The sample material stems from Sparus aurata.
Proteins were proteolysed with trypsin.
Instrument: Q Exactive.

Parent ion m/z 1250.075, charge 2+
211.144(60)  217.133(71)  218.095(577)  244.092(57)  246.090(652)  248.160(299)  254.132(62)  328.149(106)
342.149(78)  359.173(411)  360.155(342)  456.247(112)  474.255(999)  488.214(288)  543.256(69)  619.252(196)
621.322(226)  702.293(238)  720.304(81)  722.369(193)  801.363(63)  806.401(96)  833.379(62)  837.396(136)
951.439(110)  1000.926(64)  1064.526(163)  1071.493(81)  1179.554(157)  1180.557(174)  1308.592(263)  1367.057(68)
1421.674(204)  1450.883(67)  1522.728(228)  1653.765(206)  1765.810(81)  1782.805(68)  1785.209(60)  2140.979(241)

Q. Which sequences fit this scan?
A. NMIPFDQMTIEDLNDTFPETK - near certain, 99%

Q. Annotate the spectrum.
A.
- internal-IP, 211.144
- a2, 218.095
- internal-DQ, 244.092
- b2, 246.090
- y2, 248.160
- internal-PET, 328.149
- b3-NH3, 342.149
- b3, 359.173
- internal-PFD, 360.155
- y4-H2O, 456.247
- y4, 474.255
- internal-PFDQ, 488.214
- internal-PFDQM, 619.252
- y5, 621.322
- internal-PFDQMT, 720.304
- y6, 722.369
- y7, 837.396
- y8, 951.439
- y9, 1064.526
- y10, 1179.554
- y10 isotope, 1180.557
- y11, 1308.592
- y12, 1421.674
- y13, 1522.728
- y14, 1653.765
- y18, 2140.979

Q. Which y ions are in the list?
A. y2, y4, y5, y6, y7, y8, y9, y10, y11, y12, y13, y14 and y18.

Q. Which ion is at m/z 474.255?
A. The peak at m/z 474.255 belongs to y4, i.e. the last 4 residues (PETK), charge 1+.

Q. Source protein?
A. ATP synthase subunit d, mitochondrial (LOC115584057, A0A671TY78), residues 147 to 167; the same sequence is also encoded elsewhere (other genes: 2).